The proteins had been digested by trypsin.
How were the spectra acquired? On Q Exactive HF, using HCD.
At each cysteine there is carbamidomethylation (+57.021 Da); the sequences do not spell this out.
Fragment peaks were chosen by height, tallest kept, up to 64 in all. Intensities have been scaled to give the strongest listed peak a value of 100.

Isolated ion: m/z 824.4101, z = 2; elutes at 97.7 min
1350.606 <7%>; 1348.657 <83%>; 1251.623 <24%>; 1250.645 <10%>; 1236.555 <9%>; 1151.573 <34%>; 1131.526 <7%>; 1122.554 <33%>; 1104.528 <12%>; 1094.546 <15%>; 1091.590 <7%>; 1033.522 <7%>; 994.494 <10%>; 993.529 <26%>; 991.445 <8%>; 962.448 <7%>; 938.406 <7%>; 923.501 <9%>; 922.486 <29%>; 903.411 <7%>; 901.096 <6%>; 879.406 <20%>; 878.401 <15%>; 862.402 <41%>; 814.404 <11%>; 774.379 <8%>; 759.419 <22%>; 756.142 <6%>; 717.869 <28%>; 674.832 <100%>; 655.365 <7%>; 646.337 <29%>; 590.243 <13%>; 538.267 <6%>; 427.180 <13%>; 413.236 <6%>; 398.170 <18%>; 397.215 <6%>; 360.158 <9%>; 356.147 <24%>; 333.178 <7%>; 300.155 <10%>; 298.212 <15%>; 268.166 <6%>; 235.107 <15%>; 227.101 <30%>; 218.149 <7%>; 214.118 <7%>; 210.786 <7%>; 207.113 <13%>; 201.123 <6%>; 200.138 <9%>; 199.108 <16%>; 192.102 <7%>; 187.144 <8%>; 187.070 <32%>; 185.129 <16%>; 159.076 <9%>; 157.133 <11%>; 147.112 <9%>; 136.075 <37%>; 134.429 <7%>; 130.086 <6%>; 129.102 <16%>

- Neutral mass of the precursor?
  The neutral mass is 1646.806 Da, from (m/z − 1.00728) × 2.

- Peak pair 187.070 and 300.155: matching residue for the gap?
  The step is 113.085; leucine or isoleucine (L/I) has residue mass 113.084 and matches it.

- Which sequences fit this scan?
  1. DALPEEAYIAELDAK [0.99]

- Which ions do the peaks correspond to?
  [(674.832, "y12^2+"), (1348.657, "y12"), (136.075, "Y immonium"), (1122.554, "y10"), (187.070, "b2"), (227.101, "PE internal"), (646.337, "y6"), (922.486, "y8"), (993.529, "y9"), (1251.623, "y11"), (759.419, "y7"), (129.102, "y1-18"), (185.129, "AL internal"), (199.108, "PE-28 internal"), (235.107, "AY internal"), (427.180, "PEEA internal"), (590.243, "PEEAY internal"), (207.113, "AY-28 internal"), (157.133, "AL-28 internal"), (300.155, "b3"), (200.138, "y2-18"), (159.076, "a2"), (147.112, "y1"), (218.149, "y2"), (333.178, "y3"), (201.123, "y2-17"), (130.086, "y1-17")]